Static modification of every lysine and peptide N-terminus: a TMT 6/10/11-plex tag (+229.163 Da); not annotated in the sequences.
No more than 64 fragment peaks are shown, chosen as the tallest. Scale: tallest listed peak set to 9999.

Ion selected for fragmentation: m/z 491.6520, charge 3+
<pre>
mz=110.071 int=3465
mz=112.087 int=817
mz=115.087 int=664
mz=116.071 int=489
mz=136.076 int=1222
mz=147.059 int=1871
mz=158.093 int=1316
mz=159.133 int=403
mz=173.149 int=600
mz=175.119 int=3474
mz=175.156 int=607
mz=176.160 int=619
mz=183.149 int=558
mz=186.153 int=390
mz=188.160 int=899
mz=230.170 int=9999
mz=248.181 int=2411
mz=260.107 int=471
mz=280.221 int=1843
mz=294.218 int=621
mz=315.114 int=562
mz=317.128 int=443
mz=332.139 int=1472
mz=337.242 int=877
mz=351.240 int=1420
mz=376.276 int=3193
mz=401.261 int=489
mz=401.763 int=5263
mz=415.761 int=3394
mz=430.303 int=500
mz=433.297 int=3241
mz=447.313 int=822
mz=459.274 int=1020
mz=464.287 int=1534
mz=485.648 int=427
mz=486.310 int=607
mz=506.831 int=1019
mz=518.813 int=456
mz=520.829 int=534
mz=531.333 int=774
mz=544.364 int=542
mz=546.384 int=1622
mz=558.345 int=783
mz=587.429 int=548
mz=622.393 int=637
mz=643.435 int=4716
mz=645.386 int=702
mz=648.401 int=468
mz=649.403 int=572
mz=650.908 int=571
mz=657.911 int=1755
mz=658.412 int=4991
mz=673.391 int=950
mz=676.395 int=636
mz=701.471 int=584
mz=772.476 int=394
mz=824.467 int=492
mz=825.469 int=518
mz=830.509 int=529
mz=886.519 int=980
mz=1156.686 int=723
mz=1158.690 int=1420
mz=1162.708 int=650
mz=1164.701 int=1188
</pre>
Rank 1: KNEPLGK (firm, 99%)
Modified residues: only the fixed ones
Chemical formula: C58[13C]12H120N13[15N]3O17
Monoisotopic mass: 1471.9331 Da
Precursor error: +0.7 ppm
Intensity explained: 38%
From protein: Telomere-associated protein RIF1 (RIF1, Q5UIP0)
Position in protein: 793-799
Precursor neutral mass: 1471.934 Da
Stretches of unproven order: none
Assignments:
y1+ 376.276
y2+ 433.297
y3+ 546.384
y4+ 643.435
y5+ 772.476
y6+ 886.519
b1+ 587.429
b1++ 294.218
b2+ 701.471
b2++ 351.240
b3+ 830.509
b3++ 415.761
b4++ 464.287
b5++ 520.829
precursor-H2O+++ 485.648
tag ion 230.170

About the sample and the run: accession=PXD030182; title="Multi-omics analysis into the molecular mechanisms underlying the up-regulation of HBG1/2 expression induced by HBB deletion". In terms of species, the sample is from Homo sapiens. Recorded for this sample: strain: HUDEP2; material: cells; mixed conditions: wild type and HBB knockout. Digestion: trypsin. Fragment spectra were generated by HCD and measured on LTQ Orbitrap.